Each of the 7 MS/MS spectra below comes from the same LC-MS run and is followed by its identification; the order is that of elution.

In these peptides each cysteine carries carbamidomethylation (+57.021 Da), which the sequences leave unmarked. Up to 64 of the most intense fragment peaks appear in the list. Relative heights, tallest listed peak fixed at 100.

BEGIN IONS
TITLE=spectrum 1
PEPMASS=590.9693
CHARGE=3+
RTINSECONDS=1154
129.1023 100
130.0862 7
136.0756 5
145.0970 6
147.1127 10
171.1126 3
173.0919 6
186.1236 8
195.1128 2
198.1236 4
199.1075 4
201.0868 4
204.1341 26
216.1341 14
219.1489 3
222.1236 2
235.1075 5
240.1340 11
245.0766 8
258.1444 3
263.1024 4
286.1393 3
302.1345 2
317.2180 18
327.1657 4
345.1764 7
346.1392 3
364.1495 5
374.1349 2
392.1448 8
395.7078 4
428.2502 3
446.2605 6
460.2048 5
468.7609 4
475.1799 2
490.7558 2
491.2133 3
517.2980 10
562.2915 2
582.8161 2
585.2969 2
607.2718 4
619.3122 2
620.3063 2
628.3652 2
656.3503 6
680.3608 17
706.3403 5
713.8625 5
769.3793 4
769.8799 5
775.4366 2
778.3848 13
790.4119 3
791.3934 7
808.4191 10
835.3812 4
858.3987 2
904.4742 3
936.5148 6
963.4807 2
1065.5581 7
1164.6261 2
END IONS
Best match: SKEDFVEKQYAELGK
Certainty: firm
Formula: C79H123N19O27
Calculated mass: 1769.8836 Da
Cleavages seen: 13 of 14
From protein: Zinc-ribbon domain-containing protein (RIL182_00081, C7GAT5)
Peak assignments:
- 147.1127: y1
- 204.1341: y2
- 317.2180: y3
- 446.2605: y4
- 517.2980: y5
- 680.3608: y6
- 808.4191: y7
- 936.5148: y8
- 468.7609: y8++
- 1065.5581: y9
- 1164.6261: y10
- 582.8161: y10++
- 656.3503: y11++
- 713.8625: y12++
- 778.3848: y13++
- 216.1341: b2
- 345.1764: b3
- 173.0919: b3++
- 460.2048: b4
- 607.2718: b5
- 706.3403: b6
- 835.3812: b7
- 963.4807: b8
- 129.1023: y1-H2O
- 130.0862: y1-NH3
- 186.1236: y2-H2O
- 428.2502: y4-H2O
- 790.4119: y7-H2O
- 791.3934: y7-NH3
- 395.7078: y7-H2O++
- 769.3793: y13-H2O++
- 198.1236: b2-H2O
- 199.1075: b2-NH3
- 327.1657: b3-H2O
- 585.2969: prec-NH3+++
- 171.1126: internal LG
- 201.0868: internal AE
- 235.1075: internal YA
- 240.1340: internal KE-H2O
- 245.0766: internal ED
- 258.1444: internal KE
- 263.1024: internal DF
- 346.1392: internal YAE-H2O
- 364.1495: internal YAE
- 374.1349: internal EDF-H2O
- 392.1448: internal EDF
- 491.2133: internal EDFV
- 136.0756: imm. Y
- 769.8799: y13-H2O++ isotope

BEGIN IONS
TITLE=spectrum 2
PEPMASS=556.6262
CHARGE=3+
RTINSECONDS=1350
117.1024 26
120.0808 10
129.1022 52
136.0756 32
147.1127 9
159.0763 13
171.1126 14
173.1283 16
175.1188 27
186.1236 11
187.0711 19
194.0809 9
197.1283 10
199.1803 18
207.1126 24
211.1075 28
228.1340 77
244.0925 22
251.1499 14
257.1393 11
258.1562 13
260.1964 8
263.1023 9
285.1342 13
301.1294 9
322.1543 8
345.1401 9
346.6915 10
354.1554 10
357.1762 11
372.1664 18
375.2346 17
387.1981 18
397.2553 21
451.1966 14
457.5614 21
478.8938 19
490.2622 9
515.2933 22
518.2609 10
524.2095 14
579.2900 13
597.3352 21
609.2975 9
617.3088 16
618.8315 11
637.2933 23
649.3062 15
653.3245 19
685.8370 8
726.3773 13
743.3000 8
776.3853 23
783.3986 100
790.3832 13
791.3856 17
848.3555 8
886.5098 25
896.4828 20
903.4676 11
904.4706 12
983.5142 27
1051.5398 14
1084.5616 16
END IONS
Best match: VQINETSIGEAEHLK
Certainty: firm
Formula: C71H118N20O26
Calculated mass: 1666.8526 Da
Cleavages seen: 10 of 14
From protein: 2-hydroxyacid dehydrogenase (RIL182_03863, A0AAQ2UFW5)
Peak assignments:
- 147.1127: y1
- 260.1964: y2
- 397.2553: y3
- 597.3352: y5
- 726.3773: y6
- 783.3986: y7
- 896.4828: y8
- 983.5142: y9
- 1084.5616: y10
- 228.1340: b2
- 129.1022: y1-H2O
- 776.3853: y14-NH3++
- 211.1075: b2-NH3
- 345.1401: internal NET
- 357.1762: internal INE
Another precursor seems to contribute: AYHFDVDELKEM[Oxidation]R (3+), giving y1 175.1188, y2 322.1543, b3 372.1664, y3 451.1966, y4 579.2900, b7 848.3555

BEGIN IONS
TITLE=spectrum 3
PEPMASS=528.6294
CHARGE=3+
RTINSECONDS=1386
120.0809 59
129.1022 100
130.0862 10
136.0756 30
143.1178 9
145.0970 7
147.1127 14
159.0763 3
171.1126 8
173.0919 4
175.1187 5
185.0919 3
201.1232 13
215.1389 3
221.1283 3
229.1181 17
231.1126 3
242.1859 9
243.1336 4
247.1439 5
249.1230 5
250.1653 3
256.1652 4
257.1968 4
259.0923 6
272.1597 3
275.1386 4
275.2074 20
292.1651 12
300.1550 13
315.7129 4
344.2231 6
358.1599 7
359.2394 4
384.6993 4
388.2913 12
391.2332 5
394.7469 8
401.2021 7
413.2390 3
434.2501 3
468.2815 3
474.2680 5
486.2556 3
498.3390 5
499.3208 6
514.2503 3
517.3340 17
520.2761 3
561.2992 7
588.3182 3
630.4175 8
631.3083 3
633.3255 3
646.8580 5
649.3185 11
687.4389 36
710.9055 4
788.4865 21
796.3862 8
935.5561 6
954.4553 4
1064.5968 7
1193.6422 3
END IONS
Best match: YKVEEFTGLEIKK
Certainty: firm
Formula: C74H118N16O22
Calculated mass: 1582.8607 Da
Cleavages seen: 12 of 12
Peak assignments:
- 147.1127: y1
- 275.2074: y2
- 388.2913: y3
- 517.3340: y4
- 630.4175: y5
- 315.7129: y5++
- 687.4389: y6
- 344.2231: y6++
- 788.4865: y7
- 394.7469: y7++
- 935.5561: y8
- 468.2815: y8++
- 1064.5968: y9
- 1193.6422: y10
- 646.8580: y11++
- 710.9055: y12++
- 292.1651: b2
- 391.2332: b3
- 520.2761: b4
- 649.3185: b5
- 796.3862: b6
- 954.4553: b8
- 129.1022: y1-H2O
- 130.0862: y1-NH3
- 257.1968: y2-H2O
- 499.3208: y4-H2O
- 250.1653: y4-H2O++
- 588.3182: y10-H2O++
- 275.1386: b2-NH3
- 631.3083: b5-H2O
- 143.1178: internal GL-CO
- 159.0763: internal TG
- 171.1126: internal GL
- 201.1232: internal VE-CO
- 215.1389: internal LE-CO
- 221.1283: internal FT-CO
- 229.1181: internal VE
- 231.1126: internal FT-H2O
- 242.1859: internal IK
- 243.1336: internal LE
- 249.1230: internal FT
- 259.0923: internal EE
- 272.1597: internal TGL
- 300.1550: internal GLE
- 358.1599: internal VEE
- 401.2021: internal TGLE
- 413.2390: internal GLEI
- 486.2556: internal KVEE
- 120.0809: imm. F
- 136.0756: imm. Y

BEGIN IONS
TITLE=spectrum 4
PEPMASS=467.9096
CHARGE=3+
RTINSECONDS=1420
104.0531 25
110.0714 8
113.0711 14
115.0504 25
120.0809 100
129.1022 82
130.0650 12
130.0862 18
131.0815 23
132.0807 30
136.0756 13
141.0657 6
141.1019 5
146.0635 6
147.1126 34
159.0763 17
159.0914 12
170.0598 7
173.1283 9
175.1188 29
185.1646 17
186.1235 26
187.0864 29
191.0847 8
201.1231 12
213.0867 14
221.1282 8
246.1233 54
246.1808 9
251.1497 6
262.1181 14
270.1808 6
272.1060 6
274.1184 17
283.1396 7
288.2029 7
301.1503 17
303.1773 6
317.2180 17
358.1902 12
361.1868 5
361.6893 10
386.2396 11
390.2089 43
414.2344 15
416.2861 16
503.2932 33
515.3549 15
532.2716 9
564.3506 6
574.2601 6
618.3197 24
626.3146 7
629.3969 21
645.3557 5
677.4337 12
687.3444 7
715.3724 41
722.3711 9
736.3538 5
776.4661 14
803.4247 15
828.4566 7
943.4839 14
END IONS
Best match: SWGKDLPDISQR
Certainty: firm
Formula: C61H96N18O20
Calculated mass: 1400.7048 Da
Cleavages seen: 9 of 11
Peak assignments:
- 175.1188: y1
- 303.1773: y2
- 390.2089: y3
- 503.2932: y4
- 618.3197: y5
- 715.3724: y6
- 358.1902: y6++
- 828.4566: y7
- 943.4839: y8
- 274.1184: b2
- 574.2601: b5
- 687.3444: b6
- 301.1503: y5-NH3++
- 246.1233: a2
- 414.2344: internal GKDL
- 159.0914: imm. W
Another precursor seems to contribute: GTFNVVAVK (2+), giving y1 147.1126, b2 159.0763, y2 246.1808, y3 317.2180, y4 416.2861, y5 515.3549, y6 629.3969, y7 776.4661

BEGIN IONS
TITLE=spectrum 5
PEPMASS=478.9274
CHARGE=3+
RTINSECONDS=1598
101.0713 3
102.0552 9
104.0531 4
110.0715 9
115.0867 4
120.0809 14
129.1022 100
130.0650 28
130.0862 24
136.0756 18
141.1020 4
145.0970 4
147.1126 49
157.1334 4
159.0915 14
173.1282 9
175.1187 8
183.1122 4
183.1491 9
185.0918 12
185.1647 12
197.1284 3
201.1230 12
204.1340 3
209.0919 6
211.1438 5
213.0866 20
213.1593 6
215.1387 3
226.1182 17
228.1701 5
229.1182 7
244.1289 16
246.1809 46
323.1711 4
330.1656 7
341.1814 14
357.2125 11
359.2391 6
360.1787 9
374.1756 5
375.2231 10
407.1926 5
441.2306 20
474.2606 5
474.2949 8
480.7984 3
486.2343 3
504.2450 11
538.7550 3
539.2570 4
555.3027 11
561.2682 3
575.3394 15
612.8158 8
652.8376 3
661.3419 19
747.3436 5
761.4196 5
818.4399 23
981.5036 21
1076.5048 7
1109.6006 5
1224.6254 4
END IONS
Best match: LPDKYGWTVEVK
Certainty: firm
Formula: C68H103N15O19
Calculated mass: 1433.7555 Da
Cleavages seen: 11 of 11
Peak assignments:
- 147.1126: y1
- 246.1809: y2
- 375.2231: y3
- 474.2949: y4
- 575.3394: y5
- 761.4196: y6
- 818.4399: y7
- 981.5036: y8
- 1109.6006: y9
- 555.3027: y9++
- 1224.6254: y10
- 612.8158: y10++
- 661.3419: y11++
- 441.2306: y11+++
- 211.1438: b2
- 129.1022: y1-H2O
- 130.0862: y1-NH3
- 228.1701: y2-H2O
- 357.2125: y3-H2O
- 183.1491: a2
- 173.1282: internal TV-CO
- 183.1122: internal TV-H2O
- 185.0918: internal PD-CO
- 201.1230: internal TV
- 213.0866: internal PD
- 229.1182: internal VE
- 244.1289: internal DK
- 330.1656: internal TVE
- 341.1814: internal PDK
- 407.1926: internal DKY
- 504.2450: internal PDKY
- 561.2682: internal PDKYG
- 747.3436: internal PDKYGW
- 102.0552: imm. E
- 136.0756: imm. Y
- 159.0915: imm. W

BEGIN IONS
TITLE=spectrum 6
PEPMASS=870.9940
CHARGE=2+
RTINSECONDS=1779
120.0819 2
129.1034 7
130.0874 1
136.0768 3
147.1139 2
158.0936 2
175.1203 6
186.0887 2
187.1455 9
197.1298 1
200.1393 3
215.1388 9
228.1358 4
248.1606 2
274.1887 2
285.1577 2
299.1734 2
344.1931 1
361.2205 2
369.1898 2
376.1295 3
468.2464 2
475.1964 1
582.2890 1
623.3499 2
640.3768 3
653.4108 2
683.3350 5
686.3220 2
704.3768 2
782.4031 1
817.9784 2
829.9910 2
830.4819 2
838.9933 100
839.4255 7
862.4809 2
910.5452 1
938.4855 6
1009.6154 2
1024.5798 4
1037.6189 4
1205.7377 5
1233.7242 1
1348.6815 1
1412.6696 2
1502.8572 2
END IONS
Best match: GVINLRGEVVPVM[Oxidation]SVR
Certainty: good
Formula: C75H133N23O22S
Calculated mass: 1739.9716 Da
Cleavages seen: 6 of 15
From protein: CheW-like protein (cheW_2, C7GBT3)
Peak assignments:
- 175.1203: y1
- 274.1887: y2
- 361.2205: y3
- 704.3768: y6
- 653.4108: b6
- 1037.6189: b10
- 1233.7242: b12
- 158.0936: y1-NH3
- 344.1931: y3-NH3
- 640.3768: y6-CH4SO
- 1024.5798: y10-CH4SO
- 129.1034: a2
- 1009.6154: a10
- 1205.7377: a12
- 838.9933: prec-CH4SO++
- 862.4809: prec-NH3++

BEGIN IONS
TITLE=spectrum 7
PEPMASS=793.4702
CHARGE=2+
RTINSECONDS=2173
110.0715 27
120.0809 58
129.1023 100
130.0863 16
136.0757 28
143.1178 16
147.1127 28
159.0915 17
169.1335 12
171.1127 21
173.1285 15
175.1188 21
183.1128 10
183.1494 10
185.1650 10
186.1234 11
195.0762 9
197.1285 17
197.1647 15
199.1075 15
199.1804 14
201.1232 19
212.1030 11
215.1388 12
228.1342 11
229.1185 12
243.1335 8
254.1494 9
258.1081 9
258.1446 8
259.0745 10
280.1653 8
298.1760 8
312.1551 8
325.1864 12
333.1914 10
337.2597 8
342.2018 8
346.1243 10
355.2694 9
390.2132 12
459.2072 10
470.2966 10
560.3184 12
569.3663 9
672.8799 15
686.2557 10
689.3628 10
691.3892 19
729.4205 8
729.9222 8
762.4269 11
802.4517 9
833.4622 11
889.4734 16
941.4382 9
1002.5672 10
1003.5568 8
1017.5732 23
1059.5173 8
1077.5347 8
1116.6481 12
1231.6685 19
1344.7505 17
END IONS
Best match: KLLDVSKLEGLGWK
Certainty: firm
Formula: C74H124N18O20
Calculated mass: 1584.9239 Da
Cleavages seen: 11 of 13
From protein: GDP-L-fucose synthase (fcl, C7G786)
Peak assignments:
- 147.1127: y1
- 333.1914: y2
- 390.2132: y3
- 560.3184: y5
- 689.3628: y6
- 802.4517: y7
- 1017.5732: y9
- 1116.6481: y10
- 1231.6685: y11
- 1344.7505: y12
- 672.8799: y12++
- 729.4205: y13++
- 355.2694: b3
- 470.2966: b4
- 569.3663: b5
- 129.1023: y1-H2O
- 130.0863: y1-NH3
- 337.2597: b3-H2O
- 228.1342: internal GLG
- 342.2018: internal LLD
- 159.0915: imm. W
- 729.9222: y13++ isotope

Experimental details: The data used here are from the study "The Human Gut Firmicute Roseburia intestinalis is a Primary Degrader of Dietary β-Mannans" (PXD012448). The sample originates from Roseburia intestinalis L1-82. Conditions of this sample: strain: L1-82; genome: PRJNA30005; medium: YCFA with 0.5% glucose; time: mid-exponential phase. For digestion, trypsin was used. Peptides were fragmented with HCD and the spectra were recorded on Q Exactive.